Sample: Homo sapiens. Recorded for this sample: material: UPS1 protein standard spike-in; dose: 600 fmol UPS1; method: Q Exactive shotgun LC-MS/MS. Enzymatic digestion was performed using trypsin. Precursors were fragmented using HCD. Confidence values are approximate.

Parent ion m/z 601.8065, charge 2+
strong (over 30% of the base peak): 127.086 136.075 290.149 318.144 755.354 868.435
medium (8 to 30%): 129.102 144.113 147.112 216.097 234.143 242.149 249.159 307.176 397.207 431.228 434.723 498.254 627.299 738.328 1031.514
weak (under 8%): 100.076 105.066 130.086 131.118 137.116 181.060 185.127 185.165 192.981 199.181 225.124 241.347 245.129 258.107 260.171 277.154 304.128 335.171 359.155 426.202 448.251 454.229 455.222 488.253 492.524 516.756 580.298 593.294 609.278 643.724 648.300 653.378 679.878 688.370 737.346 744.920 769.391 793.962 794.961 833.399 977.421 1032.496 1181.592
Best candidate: [+43.0058]-KYLQETYSK [60%]; or K[+43.0058]YLQETYSK [35%]
The fragments leave the site open.
Source protein: Ubiquitin-conjugating enzyme E2 C (UBE2C, O00762)
Residues: 164-172
Protein's organism: Homo sapiens
Precursor neutral mass: 1201.598 Da
What each peak is for the leading candidate: 129.102 -> y(1)-18, 130.086 -> y(1)-17, 136.075 -> imm(Y), 144.113 -> a(1), 147.112 -> y(1), 234.143 -> y(2), 242.149 -> int(LQ), 249.159 -> int(YL-28), 258.107 -> int(QE), 277.154 -> int(YL), 307.176 -> a(2), 318.144 -> b(2)-17, 335.171 -> b(2), 359.155 -> int(QET), 397.207 -> y(3), 431.228 -> b(3)-17, 434.723 -> y(7)^2, 448.251 -> b(3), 498.254 -> y(4), 593.294 -> parent-17^2, 609.278 -> y(5)-18, 627.299 -> y(5), 737.346 -> y(6)-18, 738.328 -> y(6)-17, 755.354 -> y(6), 868.435 -> y(7)